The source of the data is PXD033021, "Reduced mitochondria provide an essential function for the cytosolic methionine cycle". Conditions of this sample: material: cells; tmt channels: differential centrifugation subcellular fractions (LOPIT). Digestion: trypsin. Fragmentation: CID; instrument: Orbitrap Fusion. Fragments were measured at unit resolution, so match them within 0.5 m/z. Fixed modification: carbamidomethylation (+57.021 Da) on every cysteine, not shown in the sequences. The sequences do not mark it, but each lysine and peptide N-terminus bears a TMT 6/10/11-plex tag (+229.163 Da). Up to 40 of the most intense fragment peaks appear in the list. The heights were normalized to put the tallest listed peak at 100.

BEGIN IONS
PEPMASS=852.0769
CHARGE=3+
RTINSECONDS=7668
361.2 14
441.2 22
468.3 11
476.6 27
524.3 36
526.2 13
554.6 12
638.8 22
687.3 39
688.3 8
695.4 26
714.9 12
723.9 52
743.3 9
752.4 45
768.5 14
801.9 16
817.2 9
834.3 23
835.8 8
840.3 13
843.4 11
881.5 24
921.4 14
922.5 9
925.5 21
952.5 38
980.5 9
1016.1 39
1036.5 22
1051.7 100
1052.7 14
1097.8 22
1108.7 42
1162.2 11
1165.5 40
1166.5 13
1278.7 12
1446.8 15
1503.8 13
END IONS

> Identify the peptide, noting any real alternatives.
YNM[Oxidation]NLAVGPALEDSFYYEGR 99%

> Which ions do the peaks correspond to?
b7 1051.7, y12 2+ 723.9, y13 2+ 752.4, b8 1108.7, y9 1165.5, y5 687.3, b16 2+ 1016.1, b6 952.5, y4 524.3, b11 2+ 695.4, b5 881.5, y6 834.3, b17 2+ 1097.8, b10 2+ 638.8, y8 1036.5, b15-H2O 2+ 925.5, y14 2+ 801.9, y12 1446.8, y3 361.2, b7 isotope 1052.7, b4 768.5, y7 921.4, y9 isotope 1166.5, y13 1503.8, y12-H2O 2+ 714.9, y10 1278.7, b18 2+ 1162.2, y7 isotope 922.5, y5 isotope 688.3